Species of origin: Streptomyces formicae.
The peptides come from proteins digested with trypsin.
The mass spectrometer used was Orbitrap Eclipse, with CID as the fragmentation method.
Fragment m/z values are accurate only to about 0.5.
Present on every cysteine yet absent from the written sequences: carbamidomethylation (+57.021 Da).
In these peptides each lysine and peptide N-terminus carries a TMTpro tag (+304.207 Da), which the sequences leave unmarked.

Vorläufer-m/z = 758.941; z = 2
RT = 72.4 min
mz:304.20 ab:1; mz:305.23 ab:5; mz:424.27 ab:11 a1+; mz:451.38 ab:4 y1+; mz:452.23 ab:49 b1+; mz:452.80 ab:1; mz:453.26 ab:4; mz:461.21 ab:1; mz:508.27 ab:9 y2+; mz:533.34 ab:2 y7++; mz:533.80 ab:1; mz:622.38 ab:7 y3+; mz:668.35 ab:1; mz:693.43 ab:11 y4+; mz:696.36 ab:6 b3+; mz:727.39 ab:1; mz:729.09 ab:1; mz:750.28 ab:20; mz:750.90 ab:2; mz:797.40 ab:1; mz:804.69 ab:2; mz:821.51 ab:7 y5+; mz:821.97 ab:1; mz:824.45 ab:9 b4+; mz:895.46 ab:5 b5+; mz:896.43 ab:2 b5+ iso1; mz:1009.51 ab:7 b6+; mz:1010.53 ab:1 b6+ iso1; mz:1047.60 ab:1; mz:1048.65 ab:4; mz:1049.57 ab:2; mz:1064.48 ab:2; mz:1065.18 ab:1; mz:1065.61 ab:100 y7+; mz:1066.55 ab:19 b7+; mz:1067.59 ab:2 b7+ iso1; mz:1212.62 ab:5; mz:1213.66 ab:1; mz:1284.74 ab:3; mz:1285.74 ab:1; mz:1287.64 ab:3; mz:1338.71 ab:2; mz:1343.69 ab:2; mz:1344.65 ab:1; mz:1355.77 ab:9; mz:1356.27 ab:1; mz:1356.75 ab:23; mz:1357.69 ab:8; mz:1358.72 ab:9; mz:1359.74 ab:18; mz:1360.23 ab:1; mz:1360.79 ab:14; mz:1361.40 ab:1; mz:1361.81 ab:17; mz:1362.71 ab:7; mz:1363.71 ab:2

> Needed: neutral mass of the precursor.
1515.867 Da; that is (m/z − 1.00728) times 2.

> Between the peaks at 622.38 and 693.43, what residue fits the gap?
Observed 71.05, residue mass 71.04, matched to alanine (A).

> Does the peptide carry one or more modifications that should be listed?
Modifications to report: none.

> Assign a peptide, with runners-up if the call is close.
FPFQANGK, probability 0.99

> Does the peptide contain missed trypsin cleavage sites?
Zero.

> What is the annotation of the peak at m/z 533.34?
At m/z 533.34 the ion is y7++, which denotes the last 7 residues (PFQANGK), charge 2+.

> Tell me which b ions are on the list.
b1, b3, b4, b5, b6 and b7.

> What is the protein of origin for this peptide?
Dihydrolipoyl dehydrogenase (KY5_0322, A0A291Q0T0), residues 380 to 387.